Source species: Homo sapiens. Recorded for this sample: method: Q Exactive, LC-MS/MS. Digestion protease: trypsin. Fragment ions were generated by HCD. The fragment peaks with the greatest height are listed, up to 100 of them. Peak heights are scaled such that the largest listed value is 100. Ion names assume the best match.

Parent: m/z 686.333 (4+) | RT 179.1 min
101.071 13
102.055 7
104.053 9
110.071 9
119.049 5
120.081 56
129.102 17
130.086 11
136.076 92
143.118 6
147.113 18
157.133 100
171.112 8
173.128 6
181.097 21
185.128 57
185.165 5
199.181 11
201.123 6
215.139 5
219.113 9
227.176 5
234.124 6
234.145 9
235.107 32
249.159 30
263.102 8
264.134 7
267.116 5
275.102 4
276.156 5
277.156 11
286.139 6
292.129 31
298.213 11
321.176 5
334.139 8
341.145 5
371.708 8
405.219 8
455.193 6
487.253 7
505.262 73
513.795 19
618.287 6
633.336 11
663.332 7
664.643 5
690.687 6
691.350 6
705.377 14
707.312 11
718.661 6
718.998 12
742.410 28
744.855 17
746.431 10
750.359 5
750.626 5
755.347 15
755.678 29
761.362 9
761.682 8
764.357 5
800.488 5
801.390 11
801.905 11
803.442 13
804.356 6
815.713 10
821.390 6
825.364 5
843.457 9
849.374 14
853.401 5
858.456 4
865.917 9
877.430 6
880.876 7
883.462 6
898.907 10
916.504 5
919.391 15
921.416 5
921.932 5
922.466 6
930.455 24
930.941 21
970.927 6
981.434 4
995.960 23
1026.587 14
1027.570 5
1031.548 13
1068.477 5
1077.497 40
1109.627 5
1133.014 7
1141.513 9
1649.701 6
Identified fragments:
a2	157.133
immonium Y	136.076
y5	505.262
b2	185.128
y18(2+)	1077.497
YQ internal	292.129
IY-CO internal	249.159
y16(2+)	930.455
y17(2+)	995.960
y1	147.113
y1-H2O	129.102
y13(2+)	744.855
y9	919.391
immonium Q	101.071
y18(3+) isotope	718.998
y1-NH3	130.086
b3	298.213
IY internal	277.156
II-CO internal	199.181
y7	707.312
y14(2+)	801.390
y20(3+)	815.713
y15(2+)	865.917
immonium H	110.071
y19(3+)	761.362
immonium M	104.053
b9	1141.513
y2	234.145
y19-NH3(2+)	1133.014
immonium E	102.055
YQ-CO internal	264.134
y12(2+)	663.332
y5-H2O	487.253
YQY internal	455.193
y18(3+)	718.661
y21(3+)	853.401
y16-NH3(2+)	921.932
II internal	227.176
y3	321.176
y18-H2O(2+)	1068.477
Assignment: AIIYQYMEEIYHRIPDSDPSSSK
P(correct): 0.99
Other possibilities: none
Modified residues: none
Molecular formula: C122H184N30O40S
Matched intensity: 57%